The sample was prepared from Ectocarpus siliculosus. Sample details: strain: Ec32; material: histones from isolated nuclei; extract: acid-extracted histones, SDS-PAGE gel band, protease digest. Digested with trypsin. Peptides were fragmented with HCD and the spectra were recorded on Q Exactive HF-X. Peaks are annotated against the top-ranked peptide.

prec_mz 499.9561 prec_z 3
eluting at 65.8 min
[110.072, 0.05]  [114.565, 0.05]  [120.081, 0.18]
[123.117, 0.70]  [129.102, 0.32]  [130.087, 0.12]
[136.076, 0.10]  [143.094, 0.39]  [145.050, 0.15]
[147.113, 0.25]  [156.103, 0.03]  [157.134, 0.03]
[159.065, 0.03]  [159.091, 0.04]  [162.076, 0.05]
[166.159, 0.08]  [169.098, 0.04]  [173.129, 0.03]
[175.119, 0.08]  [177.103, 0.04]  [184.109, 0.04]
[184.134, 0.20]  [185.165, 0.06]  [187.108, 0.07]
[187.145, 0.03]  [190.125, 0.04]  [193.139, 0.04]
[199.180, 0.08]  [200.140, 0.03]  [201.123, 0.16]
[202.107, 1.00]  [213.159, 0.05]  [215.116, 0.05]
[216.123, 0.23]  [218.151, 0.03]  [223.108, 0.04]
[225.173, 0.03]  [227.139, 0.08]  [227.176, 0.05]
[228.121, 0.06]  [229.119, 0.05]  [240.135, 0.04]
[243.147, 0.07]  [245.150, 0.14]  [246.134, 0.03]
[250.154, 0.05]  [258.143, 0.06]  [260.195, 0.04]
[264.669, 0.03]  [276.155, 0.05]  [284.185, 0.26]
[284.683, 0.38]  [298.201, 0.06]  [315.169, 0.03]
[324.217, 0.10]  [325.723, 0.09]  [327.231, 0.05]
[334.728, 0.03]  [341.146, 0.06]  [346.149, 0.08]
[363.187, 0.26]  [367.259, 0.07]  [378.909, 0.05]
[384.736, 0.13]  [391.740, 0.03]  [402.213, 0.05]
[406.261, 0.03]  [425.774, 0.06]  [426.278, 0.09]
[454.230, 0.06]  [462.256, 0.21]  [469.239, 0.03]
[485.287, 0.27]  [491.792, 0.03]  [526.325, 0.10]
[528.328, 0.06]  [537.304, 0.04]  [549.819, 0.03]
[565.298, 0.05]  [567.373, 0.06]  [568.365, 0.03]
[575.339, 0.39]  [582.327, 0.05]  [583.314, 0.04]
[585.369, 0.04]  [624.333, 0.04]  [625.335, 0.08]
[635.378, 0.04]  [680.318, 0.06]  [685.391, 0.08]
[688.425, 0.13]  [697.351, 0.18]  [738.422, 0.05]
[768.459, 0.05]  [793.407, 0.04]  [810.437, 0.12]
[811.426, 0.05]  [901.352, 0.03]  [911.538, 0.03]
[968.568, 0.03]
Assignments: y1-H2O = 129.102, y1-NH3 = 130.087, y1 = 147.113, a2 = 201.123, b2 = 229.119, y2-H2O = 258.143, y2 = 276.155, internal PEN = 341.146, y3 = 363.187, internal PENL = 454.230, y4 = 462.256, internal KPEN = 469.239, b5-H2O = 565.298, y5 = 575.339, b5 = 583.314, y11²⁺ = 635.378, b6-NH3 = 680.318, y6 = 688.425, b6 = 697.351, b7-NH3 = 793.407, b7 = 810.437
Proposed peptide: DLKPENLLLVSEK - 99%
Modifications: none
Molecular formula: C67H116N16O22
Precursor error: +1.0 ppm
Intensity explained: 27%
Cleavages seen: 9 of 12
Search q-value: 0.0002
Protein's organism: Ectocarpus siliculosus
Precursor neutral mass: 1496.846 Da
Stretches of unproven order: D1-L2, K3-E5